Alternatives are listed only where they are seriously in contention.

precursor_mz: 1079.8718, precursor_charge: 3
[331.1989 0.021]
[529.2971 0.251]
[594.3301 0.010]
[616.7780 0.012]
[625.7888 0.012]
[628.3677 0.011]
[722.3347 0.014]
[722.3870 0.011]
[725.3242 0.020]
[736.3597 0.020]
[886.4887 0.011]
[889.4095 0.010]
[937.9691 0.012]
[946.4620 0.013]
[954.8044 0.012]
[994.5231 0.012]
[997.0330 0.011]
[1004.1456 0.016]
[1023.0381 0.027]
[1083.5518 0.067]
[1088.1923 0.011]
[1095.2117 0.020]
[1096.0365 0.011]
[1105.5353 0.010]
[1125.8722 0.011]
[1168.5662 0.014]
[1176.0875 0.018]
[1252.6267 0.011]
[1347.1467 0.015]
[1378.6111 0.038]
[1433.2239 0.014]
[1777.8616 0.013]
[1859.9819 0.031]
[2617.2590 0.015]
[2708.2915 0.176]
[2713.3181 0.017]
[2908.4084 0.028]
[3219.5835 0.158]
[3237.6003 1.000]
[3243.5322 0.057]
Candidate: EFVFVNN[Deamidated]GTKPLIITNAQGSC[Carbamidomethyl]GC[Carbamidomethyl]TVPTSPK
Posterior probability: 0.70
Other contenders: EFVFVNNGTKPLIITN[Deamidated]AQGSC[Carbamidomethyl]GC[Carbamidomethyl]TVPTSPK, probability 0.05
These differ only in where the modification sits.
Measured neutral mass: 3236.594 Da
Peak assignments for the leading candidate:
| m/z | ion |
|---|---|
| 331.1989 | y3 |
| 529.2971 | y5 |
| 628.3677 | y6 |
| 946.4620 | y9 |
| 1378.6111 | y13 |
| 725.3242 | y14++ |
| 889.4095 | y17++ |
| 954.8044 | y27+++ |
| 736.3597 | b6 |
| 1859.9819 | b17 |
| 994.5231 | b18++ |
| 1023.0381 | b19++ |
| 616.7780 | y12-H2O++ |
| 722.3870 | b13-NH3++ |
| 3237.6003 | p |

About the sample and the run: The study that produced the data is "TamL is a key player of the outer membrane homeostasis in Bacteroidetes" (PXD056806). The sample was taken from Flavobacterium johnsoniae. Sample conditions: medium: CYE medium. Digested with trypsin. Acquisition instrument: timsTOF Pro.